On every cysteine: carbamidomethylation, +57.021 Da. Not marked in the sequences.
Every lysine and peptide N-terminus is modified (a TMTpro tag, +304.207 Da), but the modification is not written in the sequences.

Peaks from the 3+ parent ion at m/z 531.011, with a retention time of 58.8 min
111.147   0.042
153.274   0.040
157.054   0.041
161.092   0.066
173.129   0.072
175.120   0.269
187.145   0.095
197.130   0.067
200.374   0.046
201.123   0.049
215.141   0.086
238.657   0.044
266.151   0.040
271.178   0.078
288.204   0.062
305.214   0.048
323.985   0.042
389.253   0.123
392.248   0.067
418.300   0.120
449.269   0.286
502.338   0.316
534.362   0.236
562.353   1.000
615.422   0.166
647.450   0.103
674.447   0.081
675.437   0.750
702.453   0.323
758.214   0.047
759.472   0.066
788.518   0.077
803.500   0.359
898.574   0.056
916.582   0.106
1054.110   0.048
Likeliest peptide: SGLLLTSILTIR
Confidence: confident
Mods: only the fixed ones
Calculated monoisotopic mass: 1590.0041 Da
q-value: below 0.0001
From protein: Myelin-associated glycoprotein (Mag, P20917)
Precursor neutral mass: 1590.011 Da
Order not fixed by the main ion series: none
Peaks accounted for:
111.147   0.042 [n/a]
153.274   0.040 [n/a]
157.054   0.041 [n/a]
161.092   0.066 [n/a]
173.129   0.072 [int. SI-CO]
175.120   0.269 [y1]
187.145   0.095 [int. LT-CO]
197.130   0.067 [int. LT-H2O]
200.374   0.046 [n/a]
201.123   0.049 [int. SI]
215.141   0.086 [int. LT]
238.657   0.044 [n/a]
266.151   0.040 [n/a]
271.178   0.078 [y2-NH3]
288.204   0.062 [y2]
305.214   0.048 [cleaved tag]
323.985   0.042 [n/a]
389.253   0.123 [y3]
392.248   0.067 [b1]
418.300   0.120 [n/a]
449.269   0.286 [b2]
502.338   0.316 [y4]
534.362   0.236 [a3]
562.353   1.000 [b3]
615.422   0.166 [y5]
647.450   0.103 [n/a]
674.447   0.081 [n/a]
675.437   0.750 [b4]
702.453   0.323 [y6]
758.214   0.047 [n/a]
759.472   0.066 [n/a]
788.518   0.077 [b5]
803.500   0.359 [y7]
898.574   0.056 [y8-H2O]
916.582   0.106 [y8]
1054.110   0.048 [n/a]

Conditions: The biological material was derived from Mus musculus. Experimental condition: material: medial prefrontal cortex. Digestion was done with trypsin. Acquisition instrument: Orbitrap Fusion Lumos.